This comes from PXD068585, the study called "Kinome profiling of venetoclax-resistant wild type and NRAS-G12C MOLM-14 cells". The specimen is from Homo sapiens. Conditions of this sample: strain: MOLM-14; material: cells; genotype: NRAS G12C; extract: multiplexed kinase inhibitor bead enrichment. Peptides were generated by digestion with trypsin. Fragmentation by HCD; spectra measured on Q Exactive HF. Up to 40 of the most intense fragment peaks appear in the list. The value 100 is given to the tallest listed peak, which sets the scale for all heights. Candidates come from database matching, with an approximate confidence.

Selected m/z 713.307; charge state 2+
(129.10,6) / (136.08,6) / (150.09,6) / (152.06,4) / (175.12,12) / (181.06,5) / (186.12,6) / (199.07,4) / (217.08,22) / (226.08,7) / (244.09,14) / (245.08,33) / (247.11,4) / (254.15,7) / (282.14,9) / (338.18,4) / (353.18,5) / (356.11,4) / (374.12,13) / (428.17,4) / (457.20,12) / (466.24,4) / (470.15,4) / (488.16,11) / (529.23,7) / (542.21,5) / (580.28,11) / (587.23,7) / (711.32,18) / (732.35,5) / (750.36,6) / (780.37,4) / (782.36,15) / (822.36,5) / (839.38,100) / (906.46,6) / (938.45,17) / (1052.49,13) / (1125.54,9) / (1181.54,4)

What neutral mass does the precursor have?
With 1.00728 as the proton mass, (m/z − 1.00728) × 2 = 1424.599 Da.

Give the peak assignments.
175.12: y1 +R
338.18: y2 +Y
466.24: y3 +Q
580.28: y4 +N
711.32: y5 +M
782.36: y6 +A
839.38: y7 +G
938.45: y8 +V
1052.49: y9 +N
1181.54: y10 +E
245.08: b2 +DE
374.12: b3 +E
488.16: b4 +N
587.23: b5 +V
822.36: y7-17
356.11: b3-18
470.15: b4-18
217.08: a2
226.08: internal-EN-18
244.09: internal-EN
136.08: immonium Y

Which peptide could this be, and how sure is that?
#1 DEENVGAMNQYR	99%

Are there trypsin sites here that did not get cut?
Zero.

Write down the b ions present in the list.
b2, b3, b4 and b5.

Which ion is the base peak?
The signal at m/z 839.38 is annotated y7: the last 7 residues (GAMNQYR), charge 1+.